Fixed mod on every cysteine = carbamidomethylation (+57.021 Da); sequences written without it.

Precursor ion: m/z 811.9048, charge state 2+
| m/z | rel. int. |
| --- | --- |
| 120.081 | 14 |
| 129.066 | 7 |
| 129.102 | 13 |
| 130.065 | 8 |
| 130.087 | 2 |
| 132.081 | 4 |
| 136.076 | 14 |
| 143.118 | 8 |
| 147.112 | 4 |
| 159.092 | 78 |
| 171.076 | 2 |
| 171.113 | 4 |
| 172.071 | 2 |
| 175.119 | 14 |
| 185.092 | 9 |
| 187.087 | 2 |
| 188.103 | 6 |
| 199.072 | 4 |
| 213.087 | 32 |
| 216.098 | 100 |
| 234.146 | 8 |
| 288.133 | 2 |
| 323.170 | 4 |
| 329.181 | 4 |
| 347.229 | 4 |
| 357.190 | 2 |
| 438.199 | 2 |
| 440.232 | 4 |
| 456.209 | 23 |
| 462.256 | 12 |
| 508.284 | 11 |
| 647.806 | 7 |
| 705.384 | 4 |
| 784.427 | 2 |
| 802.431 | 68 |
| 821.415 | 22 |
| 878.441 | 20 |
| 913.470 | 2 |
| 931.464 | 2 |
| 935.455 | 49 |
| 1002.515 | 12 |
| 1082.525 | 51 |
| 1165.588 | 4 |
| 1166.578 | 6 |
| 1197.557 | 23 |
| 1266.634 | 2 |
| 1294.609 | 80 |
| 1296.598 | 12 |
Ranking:
#1 GLWTYAEPGSVDLSK - 99%
Modified residues: none; Calculated mass: 1621.7988 Da; Intensity explained: 35%; Order not fixed by the main ion series: G1-L2, G9-V11
Fragment matches: 147.112 = y1, 234.146 = y2, 347.229 = y3, 462.256 = y4, 705.384 = y7, 802.431 = y8, 931.464 = y9, 1002.515 = y10, 1165.588 = y11, 1266.634 = y12, 171.113 = b2, 357.190 = b3, 129.102 = y1-H2O, 130.087 = y1-NH3, 784.427 = y8-H2O, 913.470 = y9-H2O, 440.232 = b4-H2O, 143.118 = a2, 456.209 = int PGSVD, 136.076 = imm(Y), 159.092 = imm(W)

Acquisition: Source organism: Arabidopsis thaliana. Experimental condition: strain: Col-0; material: roots; treatment: naphthyl acetic acid; dose: 5 µM; time: 3 days after treatment (17 days growth); medium: 0.3x Murashige and Skoog, 1% sucrose, liquid; extract: anti-GFP co-immunoprecipitation of crosslinked microsomes. Protein cleavage by trypsin. Acquisition was done on Q Exactive.